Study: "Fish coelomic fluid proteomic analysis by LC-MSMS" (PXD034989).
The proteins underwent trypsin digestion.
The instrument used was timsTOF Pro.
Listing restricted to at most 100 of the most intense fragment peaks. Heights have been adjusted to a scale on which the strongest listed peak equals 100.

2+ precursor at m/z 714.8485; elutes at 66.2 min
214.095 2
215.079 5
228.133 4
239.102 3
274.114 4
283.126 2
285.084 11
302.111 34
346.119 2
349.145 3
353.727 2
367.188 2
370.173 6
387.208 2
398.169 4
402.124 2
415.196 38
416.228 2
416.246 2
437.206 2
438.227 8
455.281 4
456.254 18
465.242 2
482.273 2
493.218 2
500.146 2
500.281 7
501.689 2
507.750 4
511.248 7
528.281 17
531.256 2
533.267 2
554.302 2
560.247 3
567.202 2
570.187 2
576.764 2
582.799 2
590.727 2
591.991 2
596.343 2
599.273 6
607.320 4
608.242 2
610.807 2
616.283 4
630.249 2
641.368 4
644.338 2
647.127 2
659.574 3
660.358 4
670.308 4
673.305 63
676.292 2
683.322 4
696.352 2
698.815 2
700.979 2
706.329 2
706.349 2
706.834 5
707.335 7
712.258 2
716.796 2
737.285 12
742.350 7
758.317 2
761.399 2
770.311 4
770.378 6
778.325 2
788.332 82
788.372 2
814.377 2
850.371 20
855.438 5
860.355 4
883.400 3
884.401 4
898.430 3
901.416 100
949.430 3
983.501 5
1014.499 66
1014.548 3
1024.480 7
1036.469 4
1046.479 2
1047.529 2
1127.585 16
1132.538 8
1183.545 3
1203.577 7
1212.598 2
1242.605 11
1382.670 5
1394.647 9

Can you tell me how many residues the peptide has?
12 amino acid residues.

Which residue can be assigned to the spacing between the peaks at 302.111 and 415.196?
The distance between the peaks is 113.085, which fits the residue mass of leucine or isoleucine (L/I), 113.084.

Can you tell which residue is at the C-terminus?
Arginine, R.

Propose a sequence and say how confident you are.
WDIIIDGC(cam)PSPR - 0.99

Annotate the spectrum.
274.11 [a2+] | 302.11 [b2+] | 415.20 [b3+] | 455.28 [internal-DIII] | 456.25 [y4+] | 500.28 [a4+] | 507.75 [y9++] | 528.28 [b4+] | 616.28 [y5+] | 641.37 [b5+] | 673.31 [y6+] | 706.33 [precursor-NH3++] | 788.33 [y7+] | 883.40 [y8-H2O+] | 901.42 [y8+] | 1014.50 [y9+] | 1127.59 [y10+] | 1242.61 [y11+]

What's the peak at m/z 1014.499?
The signal at m/z 1014.499 is annotated y9+: the last 9 residues (IIDGCPSPR), charge 1+.